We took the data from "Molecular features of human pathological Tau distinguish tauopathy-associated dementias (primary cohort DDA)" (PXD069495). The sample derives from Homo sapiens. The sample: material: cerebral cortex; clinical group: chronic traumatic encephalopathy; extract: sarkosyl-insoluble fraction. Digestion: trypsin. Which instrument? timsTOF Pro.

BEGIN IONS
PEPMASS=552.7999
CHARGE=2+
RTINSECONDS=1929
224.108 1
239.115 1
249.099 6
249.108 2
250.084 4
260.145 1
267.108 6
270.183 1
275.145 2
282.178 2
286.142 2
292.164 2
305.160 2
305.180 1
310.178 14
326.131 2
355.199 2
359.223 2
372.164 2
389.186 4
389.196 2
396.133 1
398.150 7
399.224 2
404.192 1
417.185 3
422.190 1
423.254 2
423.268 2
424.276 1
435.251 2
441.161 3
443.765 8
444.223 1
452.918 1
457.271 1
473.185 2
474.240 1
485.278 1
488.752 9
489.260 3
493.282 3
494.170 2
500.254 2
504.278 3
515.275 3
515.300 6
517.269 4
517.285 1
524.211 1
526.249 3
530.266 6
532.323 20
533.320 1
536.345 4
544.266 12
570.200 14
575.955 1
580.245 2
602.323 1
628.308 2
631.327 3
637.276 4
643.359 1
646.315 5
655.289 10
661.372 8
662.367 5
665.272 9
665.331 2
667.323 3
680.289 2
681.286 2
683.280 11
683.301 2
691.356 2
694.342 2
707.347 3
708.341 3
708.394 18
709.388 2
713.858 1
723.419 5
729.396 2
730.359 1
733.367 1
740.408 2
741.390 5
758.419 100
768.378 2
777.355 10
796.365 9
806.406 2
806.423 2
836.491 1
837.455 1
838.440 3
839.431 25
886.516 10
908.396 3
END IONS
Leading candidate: MKSPETKQR
Posterior probability: 90%
Chemical formula: C45H81N15O15S
Monoisotopic mass: 1103.5757 Da
Precursor mass error: +8.6 ppm
Explained intensity: 29%
Bond coverage: 4 of 8
Organism: Homo sapiens
Precursor neutral mass: 1103.585 Da
Peaks accounted for: 532.323 = y4 | 661.372 = y5 | 758.419 = y6 | 260.145 = b2 | 444.223 = b4 | 515.300 = y4-NH3 | 643.359 = y5-H2O | 740.408 = y6-H2O | 741.390 = y6-NH3
Probably mixed in: EHMGDILYK/2 at m/z 553.27, with 310.178 = y2 | 398.150 = b3 | 536.345 = y4 | 570.200 = b5 | 708.394 = y6 | 796.365 = b7